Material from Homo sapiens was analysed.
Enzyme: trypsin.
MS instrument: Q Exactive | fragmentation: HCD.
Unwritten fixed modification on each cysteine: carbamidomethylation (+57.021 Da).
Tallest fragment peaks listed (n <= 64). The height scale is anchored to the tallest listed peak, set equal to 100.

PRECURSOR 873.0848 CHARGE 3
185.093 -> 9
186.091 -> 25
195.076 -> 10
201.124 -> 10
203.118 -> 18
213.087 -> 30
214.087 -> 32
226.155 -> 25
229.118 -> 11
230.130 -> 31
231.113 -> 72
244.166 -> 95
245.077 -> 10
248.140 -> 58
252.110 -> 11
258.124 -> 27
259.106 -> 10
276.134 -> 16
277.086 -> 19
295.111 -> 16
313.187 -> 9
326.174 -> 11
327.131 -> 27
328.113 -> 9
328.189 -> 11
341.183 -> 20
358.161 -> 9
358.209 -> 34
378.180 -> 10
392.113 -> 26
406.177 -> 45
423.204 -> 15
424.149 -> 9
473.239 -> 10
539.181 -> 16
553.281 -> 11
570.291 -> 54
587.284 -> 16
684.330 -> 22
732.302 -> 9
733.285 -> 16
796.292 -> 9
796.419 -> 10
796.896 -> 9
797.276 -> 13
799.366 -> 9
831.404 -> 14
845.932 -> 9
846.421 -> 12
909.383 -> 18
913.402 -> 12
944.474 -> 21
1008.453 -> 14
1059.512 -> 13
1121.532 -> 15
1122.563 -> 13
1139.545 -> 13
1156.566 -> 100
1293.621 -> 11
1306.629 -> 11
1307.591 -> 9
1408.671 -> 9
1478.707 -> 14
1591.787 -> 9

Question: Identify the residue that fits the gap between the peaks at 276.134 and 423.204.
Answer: The observed gap, 147.070, agrees with the residue mass of phenylalanine (F), 147.068.

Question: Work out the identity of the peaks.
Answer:
185.09 → internal PD-CO
201.12 → internal DI-CO
213.09 → internal PD
226.16 → y2-H2O
229.12 → internal DI
244.17 → y2
245.08 → internal ED
248.14 → a2
252.11 → internal NH
258.12 → b2-H2O
259.11 → b2-NH3
276.13 → b2
277.09 → internal M(+15.99)E
295.11 → internal FM(+15.99)
326.17 → internal PDI
327.13 → internal NPD
328.19 → internal DIV
341.18 → y3-NH3
358.16 → internal EDI
358.21 → y3
392.11 → internal M(+15.99)ED
406.18 → b3-NH3
423.20 → b3
473.24 → y4
539.18 → internal FM(+15.99)ED
570.29 → y5
587.28 → internal PDIFN
684.33 → y6
796.29 → b6-H2O
797.28 → b6-NH3
831.40 → y7
845.93 → y15++
909.38 → b7-H2O
1008.45 → b8-H2O
1059.51 → y9
1121.53 → b9-H2O
1139.55 → b9
1156.57 → y10
1293.62 → y11
1307.59 → b11-NH3
1478.71 → y13
1591.79 → y14

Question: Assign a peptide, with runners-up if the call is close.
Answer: QFFM(+15.99)EDIVLANHPDIFNPDNPK
Certainty: 0.99

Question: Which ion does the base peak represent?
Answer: m/z: 1156.566 | Ion: y10 | Description: the last 10 residues (PDIFNPDNPK), charge 1+

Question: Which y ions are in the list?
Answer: y2, y3, y4, y5, y6, y7, y9, y10, y11, y13, y14 and y15.